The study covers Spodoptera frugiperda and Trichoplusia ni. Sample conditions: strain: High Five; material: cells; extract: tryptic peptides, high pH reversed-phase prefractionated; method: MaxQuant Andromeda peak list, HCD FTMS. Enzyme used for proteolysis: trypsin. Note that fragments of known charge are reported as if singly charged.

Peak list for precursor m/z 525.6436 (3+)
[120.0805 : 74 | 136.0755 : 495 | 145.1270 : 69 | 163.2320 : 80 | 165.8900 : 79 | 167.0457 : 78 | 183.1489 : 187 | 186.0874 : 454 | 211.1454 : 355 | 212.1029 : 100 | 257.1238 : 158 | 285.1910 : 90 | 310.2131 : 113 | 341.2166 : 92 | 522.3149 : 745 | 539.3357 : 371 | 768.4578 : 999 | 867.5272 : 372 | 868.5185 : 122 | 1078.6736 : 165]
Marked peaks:
| m/z | ion |
|---|---|
| 522.3149 | y4 |
| 768.4578 | y6 |
| 867.5272 | y7 |
| 539.3357 | y9(2+) |
| 186.0874 | b2 |
| 257.1238 | b3 |
| 183.1489 | int(LP-28) |
| 211.1454 | int(LP) |
| 310.2131 | int(PLV) |
| 120.0805 | imm(F) |
First choice: ANAAGLPLVFVPLHR, 90%
PTMs: none
Calculated mass: 1573.9093 Da
Order not shown by the fragments: A1-N2, A4-L6, P7-L8, F10-V11, P12-R15